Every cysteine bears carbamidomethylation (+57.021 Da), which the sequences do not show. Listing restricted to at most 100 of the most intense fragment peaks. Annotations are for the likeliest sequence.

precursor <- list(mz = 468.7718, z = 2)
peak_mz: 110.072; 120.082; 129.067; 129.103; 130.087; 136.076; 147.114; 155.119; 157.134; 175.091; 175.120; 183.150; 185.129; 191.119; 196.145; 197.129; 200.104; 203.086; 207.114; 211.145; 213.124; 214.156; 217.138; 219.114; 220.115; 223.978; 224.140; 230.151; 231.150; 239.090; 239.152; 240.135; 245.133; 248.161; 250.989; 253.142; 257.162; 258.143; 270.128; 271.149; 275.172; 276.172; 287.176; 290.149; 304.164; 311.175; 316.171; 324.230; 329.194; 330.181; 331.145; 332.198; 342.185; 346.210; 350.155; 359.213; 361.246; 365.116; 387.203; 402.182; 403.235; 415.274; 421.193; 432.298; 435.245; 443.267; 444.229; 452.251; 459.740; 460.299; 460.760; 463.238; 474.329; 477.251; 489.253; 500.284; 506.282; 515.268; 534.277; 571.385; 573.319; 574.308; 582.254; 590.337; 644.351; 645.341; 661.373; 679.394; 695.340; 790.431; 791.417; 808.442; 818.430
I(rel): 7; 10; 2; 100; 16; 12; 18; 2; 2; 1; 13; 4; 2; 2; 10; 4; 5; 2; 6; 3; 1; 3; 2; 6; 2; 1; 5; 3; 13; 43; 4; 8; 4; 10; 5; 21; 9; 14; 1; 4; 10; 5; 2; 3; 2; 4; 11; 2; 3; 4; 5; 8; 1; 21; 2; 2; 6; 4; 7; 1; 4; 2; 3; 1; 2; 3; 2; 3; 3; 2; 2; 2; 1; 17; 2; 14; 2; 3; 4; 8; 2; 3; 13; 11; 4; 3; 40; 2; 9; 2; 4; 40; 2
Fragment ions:
147.114 → y1 +K
275.172 → y2 +Q
346.210 → y3 +A
477.251 → y4 +M
590.337 → y5 +L
661.373 → y6 +A
808.442 → y7 +F
276.172 → b2 +KF
460.299 → b4 +AL
790.431 → b7 +MAQ
129.103 → y1-H2O
130.087 → y1-NH3
257.162 → y2-H2O
258.143 → y2-NH3
791.417 → y7-NH3
330.181 → b3-NH3
443.267 → b4-NH3
573.319 → b5-H2O
574.308 → b5-NH3
645.341 → b6-NH3
387.203 → b7-NH3^2
432.298 → a4
316.171 → int ALM
331.145 → int MAQ
332.198 → int FAL
444.229 → int LMAQ
463.238 → int FALM
120.082 → immonium F
Sequence: KFALMAQK (prob. 0.99)
PTMs: none
Precursor mass error: +3.0 ppm
From protein: Complex I assembly factor ACAD9, mitochondrial (ACAD9, Q9H845)
Taxon: Homo sapiens
Observed mass: 935.529 Da

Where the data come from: Organism of origin: Homo sapiens. Spectra were acquired by HCD fragmentation.